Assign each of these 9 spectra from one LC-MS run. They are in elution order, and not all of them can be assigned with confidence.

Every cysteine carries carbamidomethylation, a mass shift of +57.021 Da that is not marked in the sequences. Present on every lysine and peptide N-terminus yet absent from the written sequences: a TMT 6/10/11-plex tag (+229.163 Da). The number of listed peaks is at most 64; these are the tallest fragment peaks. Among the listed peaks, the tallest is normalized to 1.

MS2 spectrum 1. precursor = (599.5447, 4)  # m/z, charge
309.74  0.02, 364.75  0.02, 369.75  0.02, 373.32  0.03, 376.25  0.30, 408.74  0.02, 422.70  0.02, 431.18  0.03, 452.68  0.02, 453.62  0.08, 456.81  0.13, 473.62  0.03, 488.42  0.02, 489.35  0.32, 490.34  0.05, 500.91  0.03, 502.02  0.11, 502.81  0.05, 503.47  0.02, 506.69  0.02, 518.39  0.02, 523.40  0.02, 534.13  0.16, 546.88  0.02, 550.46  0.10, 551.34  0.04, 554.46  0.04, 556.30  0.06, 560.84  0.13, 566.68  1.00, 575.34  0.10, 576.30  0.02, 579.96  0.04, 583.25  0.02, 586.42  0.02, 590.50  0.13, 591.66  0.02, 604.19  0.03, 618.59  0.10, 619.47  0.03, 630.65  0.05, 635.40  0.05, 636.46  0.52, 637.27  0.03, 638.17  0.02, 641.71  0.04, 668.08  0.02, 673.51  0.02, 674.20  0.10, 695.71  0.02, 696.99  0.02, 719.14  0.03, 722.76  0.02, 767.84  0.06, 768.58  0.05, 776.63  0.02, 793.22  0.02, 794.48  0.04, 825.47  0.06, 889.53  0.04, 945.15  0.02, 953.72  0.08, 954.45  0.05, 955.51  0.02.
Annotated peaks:
y1 +K	376.25
y2 +L	489.35
y3 +E	618.59
b2 +SK	674.20
b9^2+	767.84
b10^2+ +D	825.47
b11^2+ +Q	889.53
b12^2+ +E	953.72
b7-H3PO4^2+	590.50
prec-H3PO4^4+	575.34
y2 iso1	490.34
y3 iso1	619.47
Putative peptide: SKS(+79.97)APTS(+79.97)PCDQELK (45%); S(+79.97)KSAPTS(+79.97)PCDQELK (25%); SKSAPT(+79.97)S(+79.97)PCDQELK (10%); SKS(+79.97)APT(+79.97)SPCDQELK (10%)
These differ only in where the modification sits.

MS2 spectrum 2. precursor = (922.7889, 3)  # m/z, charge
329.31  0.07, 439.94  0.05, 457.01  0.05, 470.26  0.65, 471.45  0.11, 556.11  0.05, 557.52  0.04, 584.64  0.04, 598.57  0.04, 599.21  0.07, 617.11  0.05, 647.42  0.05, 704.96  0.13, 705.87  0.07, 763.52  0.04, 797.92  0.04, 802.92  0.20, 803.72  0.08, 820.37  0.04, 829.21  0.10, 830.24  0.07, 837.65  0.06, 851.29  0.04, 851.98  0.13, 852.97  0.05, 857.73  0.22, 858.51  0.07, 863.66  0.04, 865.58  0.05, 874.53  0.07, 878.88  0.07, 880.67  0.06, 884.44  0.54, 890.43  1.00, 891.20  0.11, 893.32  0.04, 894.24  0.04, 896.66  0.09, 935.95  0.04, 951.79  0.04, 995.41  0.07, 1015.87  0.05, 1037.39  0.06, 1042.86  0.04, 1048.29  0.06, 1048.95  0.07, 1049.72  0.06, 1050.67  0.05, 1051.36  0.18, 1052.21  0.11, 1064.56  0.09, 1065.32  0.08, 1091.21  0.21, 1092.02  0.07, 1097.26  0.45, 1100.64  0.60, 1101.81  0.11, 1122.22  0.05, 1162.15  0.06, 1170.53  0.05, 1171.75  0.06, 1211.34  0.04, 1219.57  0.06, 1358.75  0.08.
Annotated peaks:
y4	470.26
y10^2+	704.96
y12^2+ +PV	802.92
y20^2+	1219.57
b1 +V	329.31
b8	995.41
b11 +S(+79.97)PV	1358.75
y13-H3PO4^2+	837.65
y19-H3PO4^2+	1122.22
y20-H3PO4^2+	1170.53
b9-H3PO4	1064.56
prec-H3PO4^3+	890.43
y4 iso1	471.45
Putative peptide: VPSAPGQES(+79.97)PVPDTKST(+79.97)PPTR (45%); VPSAPGQES(+79.97)PVPDTKS(+79.97)TPPTR (25%); VPSAPGQES(+79.97)PVPDT(+79.97)KSTPPTR (15%)
These differ only in where the modification sits.

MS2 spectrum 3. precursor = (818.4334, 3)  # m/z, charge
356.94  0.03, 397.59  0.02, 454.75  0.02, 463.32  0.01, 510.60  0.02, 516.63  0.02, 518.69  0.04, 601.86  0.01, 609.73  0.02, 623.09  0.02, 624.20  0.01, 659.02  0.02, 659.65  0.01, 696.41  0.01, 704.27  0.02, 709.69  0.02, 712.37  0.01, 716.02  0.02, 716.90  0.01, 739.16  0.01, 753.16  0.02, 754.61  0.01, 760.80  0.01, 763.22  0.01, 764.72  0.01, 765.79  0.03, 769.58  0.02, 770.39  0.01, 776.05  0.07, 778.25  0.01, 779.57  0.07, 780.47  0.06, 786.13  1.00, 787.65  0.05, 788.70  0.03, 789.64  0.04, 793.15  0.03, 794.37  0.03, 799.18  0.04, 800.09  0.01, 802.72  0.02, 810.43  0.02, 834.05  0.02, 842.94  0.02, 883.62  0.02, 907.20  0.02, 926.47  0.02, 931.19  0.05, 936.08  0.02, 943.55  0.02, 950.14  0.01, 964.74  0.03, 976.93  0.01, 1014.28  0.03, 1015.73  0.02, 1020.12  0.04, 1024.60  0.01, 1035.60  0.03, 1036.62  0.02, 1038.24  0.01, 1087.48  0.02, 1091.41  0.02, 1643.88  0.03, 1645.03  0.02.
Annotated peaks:
y6	810.43
b8	1035.60
b14	1643.88
b16^2+ +QR	964.74
y6-H3PO4^2+	356.94
y8-H3PO4	926.47
y19-H3PO4^2+	1014.28
b19-H3PO4^2+	1091.41
prec-H3PO4^3+	786.13
b8 iso1	1036.62
b14 iso1	1645.03
Putative peptide: VAAGHELQPLAIVDQRPSS(+79.97)R (50%); VAAGHELQPLAIVDQRPS(+79.97)SR (45%)
These differ only in where the modification sits.

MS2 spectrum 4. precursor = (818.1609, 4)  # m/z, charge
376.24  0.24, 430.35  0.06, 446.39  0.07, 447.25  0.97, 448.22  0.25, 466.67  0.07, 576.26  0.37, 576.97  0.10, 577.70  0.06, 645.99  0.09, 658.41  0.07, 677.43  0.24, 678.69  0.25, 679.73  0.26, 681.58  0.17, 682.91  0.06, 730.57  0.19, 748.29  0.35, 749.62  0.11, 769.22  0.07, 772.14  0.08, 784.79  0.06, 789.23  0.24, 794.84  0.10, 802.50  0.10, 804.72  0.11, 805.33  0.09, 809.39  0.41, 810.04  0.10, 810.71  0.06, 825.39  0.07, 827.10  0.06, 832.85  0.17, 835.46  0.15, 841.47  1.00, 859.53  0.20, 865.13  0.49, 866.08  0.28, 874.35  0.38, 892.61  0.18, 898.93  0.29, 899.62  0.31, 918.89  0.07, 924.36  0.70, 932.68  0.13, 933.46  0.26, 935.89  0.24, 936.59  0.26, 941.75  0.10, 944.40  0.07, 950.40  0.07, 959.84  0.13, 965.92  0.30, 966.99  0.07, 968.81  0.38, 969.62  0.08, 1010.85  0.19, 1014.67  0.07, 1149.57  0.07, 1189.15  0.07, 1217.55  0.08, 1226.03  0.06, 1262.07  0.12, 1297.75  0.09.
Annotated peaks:
y1 +K	376.24
y2 +A	447.25
y3 +E	576.26
y4 +T	677.43
y5 +A	748.29
b13^2+	832.85
b15^2+ +TV	933.46
b16^2+ +A	968.81
b21^2+	1226.03
b22^2+ +A	1262.07
y16-H2O^2+	899.62
b11-H3PO4^2+	678.69
b14-H2O^2+	874.35
b15-H2O^2+ or b15-NH3^2+	924.36
y2 iso1	448.22
Putative peptide: TVPAT(+79.97)PPRTGS(+79.97)PLTVATGNDQAATEAK (80%); TVPAT(+79.97)PPRT(+79.97)GSPLTVATGNDQAATEAK (5%); TVPATPPRT(+79.97)GS(+79.97)PLTVATGNDQAATEAK (5%)
These differ only in where the modification sits.

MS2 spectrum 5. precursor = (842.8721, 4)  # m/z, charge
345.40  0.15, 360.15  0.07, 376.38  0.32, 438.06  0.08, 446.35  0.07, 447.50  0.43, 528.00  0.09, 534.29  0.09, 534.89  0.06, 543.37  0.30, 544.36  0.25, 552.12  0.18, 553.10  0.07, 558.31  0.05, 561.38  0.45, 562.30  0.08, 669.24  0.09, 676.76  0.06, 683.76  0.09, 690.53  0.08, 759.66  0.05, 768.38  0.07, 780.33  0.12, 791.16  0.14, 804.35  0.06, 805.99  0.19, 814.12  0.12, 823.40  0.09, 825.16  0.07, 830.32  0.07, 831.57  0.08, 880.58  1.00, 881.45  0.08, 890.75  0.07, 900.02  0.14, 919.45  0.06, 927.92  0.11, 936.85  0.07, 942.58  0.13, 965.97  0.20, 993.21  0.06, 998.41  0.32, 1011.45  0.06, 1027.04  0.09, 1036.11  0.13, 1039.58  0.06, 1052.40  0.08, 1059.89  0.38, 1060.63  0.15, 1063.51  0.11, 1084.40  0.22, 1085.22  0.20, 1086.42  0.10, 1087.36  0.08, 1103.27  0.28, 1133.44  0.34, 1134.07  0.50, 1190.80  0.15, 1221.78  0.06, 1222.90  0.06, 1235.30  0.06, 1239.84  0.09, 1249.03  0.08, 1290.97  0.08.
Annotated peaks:
y1 +K	376.38
y2 +A	447.50
y3 +N	561.38
y4^2+ +Q	345.40
y6^2+ +DS	446.35
y10^2+	683.76
b7	942.58
b14^2+	880.58
b17^2+ +PFD	1059.89
b20^2+ +FPD	1239.84
y3-H2O	543.37
b6-H2O	823.40
b14-H3PO4^2+	831.57
b20-H3PO4^2+	1190.80
b18^2+ or b19-H3PO4^2+	1133.44
y3 iso1	562.30
Putative peptide: MGQAGS(+79.97)TIS(+79.97)NSHAQPFDFPDDSQNAK (30%); MGQAGS(+79.97)TISNS(+79.97)HAQPFDFPDDSQNAK (25%); MGQAGST(+79.97)IS(+79.97)NSHAQPFDFPDDSQNAK (10%); MGQAGST(+79.97)ISNS(+79.97)HAQPFDFPDDSQNAK (10%)
These differ only in where the modification sits.

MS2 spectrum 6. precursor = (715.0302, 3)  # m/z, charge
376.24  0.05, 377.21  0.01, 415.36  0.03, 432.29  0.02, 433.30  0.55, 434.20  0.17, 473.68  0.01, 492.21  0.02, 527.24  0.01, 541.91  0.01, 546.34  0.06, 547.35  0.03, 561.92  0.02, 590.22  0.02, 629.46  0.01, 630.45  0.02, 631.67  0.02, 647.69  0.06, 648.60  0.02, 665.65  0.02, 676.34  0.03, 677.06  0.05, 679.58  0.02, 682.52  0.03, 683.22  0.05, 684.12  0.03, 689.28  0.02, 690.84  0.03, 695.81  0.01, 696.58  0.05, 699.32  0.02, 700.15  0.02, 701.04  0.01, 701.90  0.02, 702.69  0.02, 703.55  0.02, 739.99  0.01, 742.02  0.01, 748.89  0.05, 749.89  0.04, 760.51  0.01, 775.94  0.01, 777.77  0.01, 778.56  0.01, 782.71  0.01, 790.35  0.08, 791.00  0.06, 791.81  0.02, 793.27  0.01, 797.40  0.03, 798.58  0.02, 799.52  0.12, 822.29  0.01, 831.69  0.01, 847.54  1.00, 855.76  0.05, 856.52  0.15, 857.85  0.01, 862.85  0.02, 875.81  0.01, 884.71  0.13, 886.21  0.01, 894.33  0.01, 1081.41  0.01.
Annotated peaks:
y1 +K	376.24
y2 +G	433.30
y3 +L	546.34
b5	797.40
b11^2+	683.22
b13^2+ +MT	799.52
b15^2+ +LG	884.71
y2-H2O	415.36
b5-H3PO4	699.32
b13-H2O^2+	790.35
y1 iso1	377.21
y2 iso1	434.20
Putative peptide: AETVS(+79.97)PGEVDAMTLGK (95%)
Calculated monoisotopic mass: 2142.0685 Da

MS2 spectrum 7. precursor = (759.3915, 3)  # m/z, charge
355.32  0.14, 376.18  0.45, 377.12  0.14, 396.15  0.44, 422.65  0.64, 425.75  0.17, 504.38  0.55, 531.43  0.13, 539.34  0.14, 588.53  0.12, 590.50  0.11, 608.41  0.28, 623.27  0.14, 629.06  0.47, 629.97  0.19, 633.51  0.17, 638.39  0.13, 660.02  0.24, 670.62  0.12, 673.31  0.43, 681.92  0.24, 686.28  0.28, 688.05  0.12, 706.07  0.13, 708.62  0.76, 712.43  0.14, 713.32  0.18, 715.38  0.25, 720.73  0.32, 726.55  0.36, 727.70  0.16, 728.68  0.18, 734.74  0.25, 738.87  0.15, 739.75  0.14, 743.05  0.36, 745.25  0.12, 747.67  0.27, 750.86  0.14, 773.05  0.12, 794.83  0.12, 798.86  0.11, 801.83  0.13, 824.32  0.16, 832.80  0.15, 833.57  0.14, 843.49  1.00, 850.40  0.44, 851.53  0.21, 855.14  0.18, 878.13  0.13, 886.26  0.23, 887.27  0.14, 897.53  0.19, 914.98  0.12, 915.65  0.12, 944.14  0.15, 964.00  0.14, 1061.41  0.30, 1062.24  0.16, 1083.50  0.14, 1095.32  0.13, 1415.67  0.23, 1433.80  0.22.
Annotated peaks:
y1 +K	376.18
y3 +GA	504.38
y4 +E	633.51
y6 +PL	843.49
y10^2+	608.41
y12^2+ +TV	708.62
b7	1061.41
b9^2+ +TL	638.39
b10^2+ +S	681.92
b11 +A	1433.80
y7-NH3	897.53
b14-H2O^2+	878.13
y12 or b11-H2O	1415.67
prec-H3PO4^3+	726.55
y1 iso1	377.12
b7 iso1	1062.24
Putative peptide: SLS(+79.97)S(+79.97)PTVTLSAPLEGAK (40%); SLSS(+79.97)PT(+79.97)VTLSAPLEGAK (20%); S(+79.97)LSS(+79.97)PTVTLSAPLEGAK (10%); SLSS(+79.97)PTVT(+79.97)LSAPLEGAK (5%)
These differ only in where the modification sits.

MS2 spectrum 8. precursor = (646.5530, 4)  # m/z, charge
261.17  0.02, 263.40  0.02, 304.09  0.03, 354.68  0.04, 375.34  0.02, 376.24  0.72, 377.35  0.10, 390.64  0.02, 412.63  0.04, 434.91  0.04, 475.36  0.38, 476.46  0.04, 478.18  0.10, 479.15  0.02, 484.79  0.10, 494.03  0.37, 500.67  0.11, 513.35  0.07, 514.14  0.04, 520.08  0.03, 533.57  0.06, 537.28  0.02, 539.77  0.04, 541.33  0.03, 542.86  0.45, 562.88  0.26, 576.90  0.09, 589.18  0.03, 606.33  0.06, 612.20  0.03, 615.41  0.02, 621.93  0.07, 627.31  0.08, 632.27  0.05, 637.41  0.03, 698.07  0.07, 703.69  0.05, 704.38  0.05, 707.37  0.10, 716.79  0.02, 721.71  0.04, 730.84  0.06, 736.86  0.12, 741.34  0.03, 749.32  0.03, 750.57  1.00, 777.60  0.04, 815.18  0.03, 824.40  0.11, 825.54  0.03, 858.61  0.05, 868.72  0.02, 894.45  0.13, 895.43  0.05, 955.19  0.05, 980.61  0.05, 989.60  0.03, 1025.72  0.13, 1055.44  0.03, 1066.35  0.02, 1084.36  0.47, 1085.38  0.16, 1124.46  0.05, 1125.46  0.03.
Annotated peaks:
y1 +K	376.24
y2 +V	475.36
y3 +M	606.33
y9^2+	576.90
y12^2+ +PSY	750.57
b4	612.20
b6 +PD	824.40
b7^2+ +M	478.18
b8 +E	1084.36
b8^2+	542.86
y4-NH3	704.38
b8-H2O	1066.35
b11-H2O^2+	707.37
y1 iso1	377.35
y2 iso1	476.46
b6 iso1	825.54
b8 iso1	1085.38
Putative peptide: GASS(+79.97)PDMEPSYGGGLFDMVK (75%); GAS(+79.97)SPDMEPSYGGGLFDMVK (25%)
These differ only in where the modification sits.

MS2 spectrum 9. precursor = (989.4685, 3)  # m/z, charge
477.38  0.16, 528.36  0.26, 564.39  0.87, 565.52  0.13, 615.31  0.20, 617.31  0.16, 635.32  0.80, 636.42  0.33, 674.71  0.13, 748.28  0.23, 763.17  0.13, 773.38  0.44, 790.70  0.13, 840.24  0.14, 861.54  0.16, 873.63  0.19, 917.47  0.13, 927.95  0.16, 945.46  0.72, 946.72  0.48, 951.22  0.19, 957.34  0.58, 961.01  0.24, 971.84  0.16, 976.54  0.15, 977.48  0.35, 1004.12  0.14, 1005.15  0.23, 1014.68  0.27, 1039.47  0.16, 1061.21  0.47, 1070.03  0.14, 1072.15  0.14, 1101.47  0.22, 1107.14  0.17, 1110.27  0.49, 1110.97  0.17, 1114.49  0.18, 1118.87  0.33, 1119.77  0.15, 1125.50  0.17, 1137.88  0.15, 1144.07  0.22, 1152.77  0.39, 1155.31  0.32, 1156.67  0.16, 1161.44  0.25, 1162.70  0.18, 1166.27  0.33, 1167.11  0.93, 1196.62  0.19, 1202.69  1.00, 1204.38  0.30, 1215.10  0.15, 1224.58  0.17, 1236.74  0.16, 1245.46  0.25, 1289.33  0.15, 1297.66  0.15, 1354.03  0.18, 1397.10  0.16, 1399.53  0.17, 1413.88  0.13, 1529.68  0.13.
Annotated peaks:
y4	477.38
y5 +S	564.39
y6 +A	635.32
y7 +I	748.28
y8 +L	861.54
y9 +D	976.54
y12 +EFF	1399.53
y16^2+	927.95
b6	773.38
b8 +TA	945.46
b18^2+	1110.27
b19^2+ +I	1166.27
b21^2+ +AS	1245.46
b24^2+ +SQS	1397.10
y6-H2O	617.31
b15-H3PO4^2+	873.63
b18-H3PO4^2+	1061.21
b21-H3PO4^2+	1196.62
b21-H2O^2+	1236.74
a8	917.47
b22^2+ or y23-H2O^2+	1289.33
y5 iso1	565.52
y6 iso1	636.42
Putative peptide: AAQSSVTAS(+79.97)PQTEEFFDLIASSQSR (85%)
Calculated monoisotopic mass: 2965.3909 Da

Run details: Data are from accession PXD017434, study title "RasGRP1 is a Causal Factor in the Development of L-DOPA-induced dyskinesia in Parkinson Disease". Organism of origin: Mus musculus. The sample: material: striatum; treatment: L-DOPA; extract: phosphopeptide enrichment (Fe-NTA). Proteins were cut into peptides with trypsin. Fragment spectra were generated by CID and measured on Orbitrap Fusion. Fragments were measured at unit resolution, so match them within 0.5 m/z.